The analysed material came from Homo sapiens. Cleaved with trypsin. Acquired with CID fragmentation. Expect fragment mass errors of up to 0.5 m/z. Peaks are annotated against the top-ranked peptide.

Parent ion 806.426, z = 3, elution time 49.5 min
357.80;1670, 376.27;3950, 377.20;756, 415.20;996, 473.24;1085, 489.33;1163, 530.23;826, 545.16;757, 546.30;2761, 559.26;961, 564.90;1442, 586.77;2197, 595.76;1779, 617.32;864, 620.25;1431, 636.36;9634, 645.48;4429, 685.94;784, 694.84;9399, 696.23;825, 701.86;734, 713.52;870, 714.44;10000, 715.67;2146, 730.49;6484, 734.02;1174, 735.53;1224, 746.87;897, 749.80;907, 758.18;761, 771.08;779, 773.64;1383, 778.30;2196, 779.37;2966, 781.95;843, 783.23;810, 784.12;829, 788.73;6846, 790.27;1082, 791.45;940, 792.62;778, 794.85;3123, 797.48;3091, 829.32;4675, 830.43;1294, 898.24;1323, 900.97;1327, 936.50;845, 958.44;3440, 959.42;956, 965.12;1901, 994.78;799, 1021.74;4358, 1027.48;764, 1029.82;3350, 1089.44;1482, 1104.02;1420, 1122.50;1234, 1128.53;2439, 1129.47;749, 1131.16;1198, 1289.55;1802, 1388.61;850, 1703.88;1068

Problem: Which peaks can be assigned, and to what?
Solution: 357.80 (y5^2+); 376.27 (y1); 377.20 (y1 M+1); 415.20 (y6^2+); 489.33 (y2); 545.16 (b8^2+); 546.30 (y3); 559.26 (b3); 564.90 (y9^2+); 586.77 (b9-H2O^2+); 595.76 (b9^2+); 617.32 (y4); 636.36 (b10-H2O^2+); 645.48 (b10^2+); 685.94 (b11-H2O^2+); 694.84 (b11^2+); 714.44 (y5); 730.49 (b12^2+); 758.18 (y13^2+); 778.30 (a5); 794.85 (b13^2+); 797.48 (y14-H2O^2+); 829.32 (y6); 830.43 (y6 M+1); 900.97 (b15^2+); 936.50 (b16^2+); 958.44 (y7); 959.42 (y7 M+1); 965.12 (b17^2+); 994.78 (y17^2+); 1021.74 (b18^2+); 1089.44 (b8); 1128.53 (y9); 1129.47 (y9 M+1); 1289.55 (b10); 1388.61 (b11); 1703.88 (b14)

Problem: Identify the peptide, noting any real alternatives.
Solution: [TMT6plex]-SLESC[Carbamidomethyl]PGETVVAEDPAGLK[TMT6plex]
Confidence in the match: confident, 99%
Lower-ranked matches: none